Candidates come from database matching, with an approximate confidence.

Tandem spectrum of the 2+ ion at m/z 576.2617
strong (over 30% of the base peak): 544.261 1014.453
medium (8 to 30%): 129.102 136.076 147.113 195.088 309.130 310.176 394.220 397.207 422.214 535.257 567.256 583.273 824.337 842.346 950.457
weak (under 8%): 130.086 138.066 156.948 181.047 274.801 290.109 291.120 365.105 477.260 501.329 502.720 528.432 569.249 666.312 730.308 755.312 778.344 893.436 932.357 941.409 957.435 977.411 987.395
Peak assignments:
mz,ion
147.113,y1 +K
310.176,y2 +Y
397.207,y3 +S
583.273,y5 +GE
730.308,y6 +M[Oxidation]
957.435,y8 +NI
1014.453,y9 +G
195.088,b2 +HG
309.130,b3 +N
422.214,b4 +I
569.249,b5 +M[Oxidation]
755.312,b7 +GE
842.346,b8 +S
129.102,y1-H2O
130.086,y1-NH3
666.312,y6-CH4SO
893.436,y8-CH4SO
950.457,y9-CH4SO
291.120,b3-H2O
778.344,b8-CH4SO
824.337,b8-H2O
941.409,b9-CH4SO
987.395,b9-H2O
394.220,a4
544.261,precursor-CH4SO 2+
567.256,precursor-H2O 2+
136.076,Imm-Y
Call: HGNIM[Oxidation]GESYK, 99%
Mods: oxidation on M5 | Formula: C48H74N14O17S | Calculated monoisotopic mass: 1150.5077 Da | Bond coverage: 8 of 9 | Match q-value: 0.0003 | Organism: Candida albicans | Precursor neutral mass: 1150.509 Da | Stretches of unproven order: G6-E7

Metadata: This one is from Candida albicans. Biofilm EVs (20 µg protein) lysed in SDS with sonication, TCA precipitated, SP3 bead cleanup, DTT/IAA, Trypsin/Lys-C digestion; nanoLC (PepMap C18) coupled to Q Exactive, data-dependent MS/MS, Mascot search against Swiss-Prot Fungi. Conditions of this sample: strain: SC5314; material: biofilm-derived extracellular vesicles; medium: RPMI 1640 with HEPES; time: 48 h biofilm growth. The proteins had been digested by trypsin. The mass spectrometer was Q Exactive HF.